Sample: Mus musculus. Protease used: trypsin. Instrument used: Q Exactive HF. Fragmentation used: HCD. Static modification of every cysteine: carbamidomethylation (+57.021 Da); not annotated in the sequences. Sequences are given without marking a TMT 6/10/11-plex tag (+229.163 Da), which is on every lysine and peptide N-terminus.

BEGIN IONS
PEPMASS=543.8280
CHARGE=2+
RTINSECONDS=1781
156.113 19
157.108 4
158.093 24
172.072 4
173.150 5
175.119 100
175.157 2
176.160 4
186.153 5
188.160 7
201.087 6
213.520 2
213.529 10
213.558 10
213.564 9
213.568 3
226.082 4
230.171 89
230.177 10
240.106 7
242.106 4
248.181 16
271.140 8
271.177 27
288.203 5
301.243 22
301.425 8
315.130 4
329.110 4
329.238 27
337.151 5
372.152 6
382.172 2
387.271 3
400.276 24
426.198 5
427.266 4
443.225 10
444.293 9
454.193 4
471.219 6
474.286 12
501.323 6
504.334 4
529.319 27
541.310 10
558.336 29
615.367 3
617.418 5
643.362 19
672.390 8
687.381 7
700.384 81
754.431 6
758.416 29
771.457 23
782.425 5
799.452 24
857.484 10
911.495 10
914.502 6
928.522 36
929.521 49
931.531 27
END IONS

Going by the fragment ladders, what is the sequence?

Precursor m/z 543.8280 at 2+ works out to 1085.641 Da neutral mass.

y-ion series, C-terminus onward, starting at 19.018 (water plus a proton):
y1 175.119: +156.101 = R
y2 288.203: +113.084 = L/I
y3 387.271: +99.068 = V
y4 444.293: +57.022 = G
y5 558.336: +114.043 = N
y6 687.381: +129.045 = E
y7 758.416: +71.035 = A
MH+ exceeds the last y ion by 328.23, corresponding to V with the terminal +229.16

b series (read from the N-terminus; start 1.007, a proton):
b1 329.238: +328.231 = V with the terminal +229.16
b2 400.276: +71.038 = A
b3 529.319: +129.043 = E
b4 643.362: +114.043 = N
b5 700.384: +57.022 = G
b6 799.452: +99.068 = V
Remaining mass between the last b ion and MH+ - H2O: 269.19 = a gap (could be L/I + R, in either order)

matched_peptide = VAENGVLR; calculated_mass = 1085.640 Da. The masses do not tell L from I, so that choice is not read from the ladders.

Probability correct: 99%
Annotation: 175.12: y(1) | 230.17: whole tag | 700.38: b(5) | 758.42: y(7) | 558.34: y(5) | 271.18: y(2)-NH3 | 529.32: b(3) | 329.24: b(1) | 400.28: b(2) | 799.45: b(6) | 158.09: y(1)-NH3 | 771.46: a(6) | 301.24: a(1) | 643.36: b(4) | 541.31: y(5)-NH3 | 444.29: y(4) | 672.39: a(5) | 271.14: int NGV | 687.38: y(6) | 372.15: int AENG | 201.09: int AE | 501.32: a(3) | 288.20: y(2) | 782.43: b(6)-NH3 | 157.11: y(1)-H2O | 315.13: int AEN | 427.27: y(4)-NH3 | 172.07: int NG | 615.37: a(4) | 387.27: y(3)